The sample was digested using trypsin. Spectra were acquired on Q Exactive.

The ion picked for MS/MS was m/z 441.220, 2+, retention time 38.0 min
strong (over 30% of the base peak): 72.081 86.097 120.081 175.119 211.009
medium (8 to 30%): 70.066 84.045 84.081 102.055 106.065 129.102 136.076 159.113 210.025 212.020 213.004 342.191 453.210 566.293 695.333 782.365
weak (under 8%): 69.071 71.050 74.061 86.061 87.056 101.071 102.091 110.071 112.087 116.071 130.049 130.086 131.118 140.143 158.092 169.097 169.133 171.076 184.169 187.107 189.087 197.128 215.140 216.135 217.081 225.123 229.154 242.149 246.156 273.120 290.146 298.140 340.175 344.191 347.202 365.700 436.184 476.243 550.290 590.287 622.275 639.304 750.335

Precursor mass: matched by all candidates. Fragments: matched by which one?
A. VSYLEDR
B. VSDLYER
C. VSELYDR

Candidate C, VSELYDR.

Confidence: confident, 99%
Explained peaks: 72.081 V immonium, 84.045 E-H2O immonium, 86.097 L/I immonium, 102.055 E immonium, 112.087 R-NH3 immonium, 136.076 Y immonium, 158.092 y(1)-NH3+, 159.113 a(2)+, 169.097 b(2)-H2O+, 175.119 y(1)+, 187.107 b(2)+, 189.087 internal-SE-CO, 217.081 internal-SE, 273.120 y(2)-NH3+, 290.146 y(2)+, 298.140 b(3)-H2O+, 436.184 y(3)-NH3+, 453.210 y(3)+, 566.293 y(4)+, 695.333 y(5)+, 782.365 y(6)+